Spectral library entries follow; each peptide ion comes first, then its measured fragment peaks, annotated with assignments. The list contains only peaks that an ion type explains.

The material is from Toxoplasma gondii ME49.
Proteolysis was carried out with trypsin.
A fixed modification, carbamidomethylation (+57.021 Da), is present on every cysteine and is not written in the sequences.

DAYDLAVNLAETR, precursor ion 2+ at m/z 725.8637
300.155(10) "internal-DLA", 350.134(14) "b3", 405.209(10) "y3", 465.161(16) "b4", 476.245(16) "y4", 572.297(15) "y5-NH3", 631.269(15) "b6-H2O", 649.283(23) "b6", 703.375(62) "y6", 802.442(51) "y7"
873.471(100) "y8", 986.563(42) "y9", 1101.587(59) "y10"
Reliability: firm, 99%